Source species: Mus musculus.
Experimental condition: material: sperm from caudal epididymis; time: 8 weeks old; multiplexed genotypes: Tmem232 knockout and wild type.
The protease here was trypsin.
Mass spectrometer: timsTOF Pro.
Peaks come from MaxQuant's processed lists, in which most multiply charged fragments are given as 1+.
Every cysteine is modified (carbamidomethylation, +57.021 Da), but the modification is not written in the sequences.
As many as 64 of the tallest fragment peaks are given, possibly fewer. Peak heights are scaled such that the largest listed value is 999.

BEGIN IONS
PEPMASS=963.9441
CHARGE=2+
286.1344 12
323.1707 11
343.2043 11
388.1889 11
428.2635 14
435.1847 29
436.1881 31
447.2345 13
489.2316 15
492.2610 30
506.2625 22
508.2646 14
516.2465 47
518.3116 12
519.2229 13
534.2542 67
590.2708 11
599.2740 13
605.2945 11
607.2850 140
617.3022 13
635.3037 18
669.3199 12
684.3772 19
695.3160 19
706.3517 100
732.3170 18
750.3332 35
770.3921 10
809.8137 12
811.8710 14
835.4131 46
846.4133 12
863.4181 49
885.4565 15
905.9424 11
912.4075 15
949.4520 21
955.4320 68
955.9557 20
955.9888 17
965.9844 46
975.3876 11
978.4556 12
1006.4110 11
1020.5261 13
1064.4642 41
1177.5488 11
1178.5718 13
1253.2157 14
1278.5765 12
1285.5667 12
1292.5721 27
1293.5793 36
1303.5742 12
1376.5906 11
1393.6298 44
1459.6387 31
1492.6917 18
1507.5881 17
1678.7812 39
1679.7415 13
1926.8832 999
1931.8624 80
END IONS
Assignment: TFGEVTDLDNEVN(+0.98)GM(+15.99)LR (confident, 99%)
Error: +3.1 ppm; Explained intensity: 76%; Backbone bonds with an ion: 11 of 16; Protein match: Laminin subunit gamma-1 (Lamc1, P02468); Precursor neutral mass: 1925.874 Da
Explained peaks: 428.26 (y4-CH4SO), 435.18 (b4), 492.26 (y4), 506.26 (a5), 516.25 (b5-H2O), 534.25 (b5), 590.27 (y5-NH3), 607.29 (y5), 617.30 (b6-H2O), 635.30 (b6), 706.35 (y6), 732.32 (b7-H2O), 750.33 (b7), 835.41 (y7), 863.42 (b8), 949.45 (y8), 955.43 (prec-NH3 2+), 978.46 (b9), 1064.46 (y9), 1177.55 (y10), 1292.57 (y11), 1293.58 (y11 isotope), 1303.57 (b12-NH3), 1376.59 (y12-NH3), 1393.63 (y12), 1492.69 (y13), 1678.78 (y15), 1926.88 (prec)